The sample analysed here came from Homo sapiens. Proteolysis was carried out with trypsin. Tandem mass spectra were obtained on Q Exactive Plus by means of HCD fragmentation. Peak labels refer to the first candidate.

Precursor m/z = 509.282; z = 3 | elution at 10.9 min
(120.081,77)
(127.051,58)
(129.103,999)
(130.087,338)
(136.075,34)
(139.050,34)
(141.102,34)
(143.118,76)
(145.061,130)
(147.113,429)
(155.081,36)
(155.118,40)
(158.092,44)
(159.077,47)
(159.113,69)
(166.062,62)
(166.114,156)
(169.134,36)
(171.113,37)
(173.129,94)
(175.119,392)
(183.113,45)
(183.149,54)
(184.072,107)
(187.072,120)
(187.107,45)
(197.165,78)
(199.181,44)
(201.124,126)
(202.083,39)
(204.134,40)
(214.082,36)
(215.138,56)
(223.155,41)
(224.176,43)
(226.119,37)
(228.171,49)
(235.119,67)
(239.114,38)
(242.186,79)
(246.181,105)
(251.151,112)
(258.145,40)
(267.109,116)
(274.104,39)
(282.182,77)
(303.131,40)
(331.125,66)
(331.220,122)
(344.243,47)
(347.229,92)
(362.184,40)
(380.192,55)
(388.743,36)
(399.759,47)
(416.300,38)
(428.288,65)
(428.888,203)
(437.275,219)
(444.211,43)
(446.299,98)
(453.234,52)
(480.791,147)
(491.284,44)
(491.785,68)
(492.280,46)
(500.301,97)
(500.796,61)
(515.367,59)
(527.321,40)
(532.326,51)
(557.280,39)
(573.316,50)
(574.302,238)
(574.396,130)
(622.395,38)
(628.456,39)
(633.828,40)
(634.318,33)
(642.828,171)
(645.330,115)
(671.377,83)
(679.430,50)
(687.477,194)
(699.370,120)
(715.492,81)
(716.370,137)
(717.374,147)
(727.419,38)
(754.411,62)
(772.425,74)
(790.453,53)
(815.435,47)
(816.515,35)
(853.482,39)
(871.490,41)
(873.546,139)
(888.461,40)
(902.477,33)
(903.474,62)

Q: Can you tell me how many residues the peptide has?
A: The peptide is 12 residues long.

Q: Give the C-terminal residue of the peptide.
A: Arginine (R).

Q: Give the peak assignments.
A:
  175.119 y1 +R
  331.220 y2 +R
  166.114 y2²⁺
  574.302 y4 +QD
  453.234 y7²⁺ +TVM
  642.828 y10²⁺ +HEL
  428.888 y10³⁺
  699.370 y11²⁺ +L
  242.186 b2 +KL
  158.092 y1-NH3
  557.280 y4-NH3
  633.828 y10-H2O²⁺
  634.318 y10-NH3²⁺
  224.176 b2-H2O

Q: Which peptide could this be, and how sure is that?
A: KLHELTVMQDRR
ID confidence: 99%
Not ruled out: none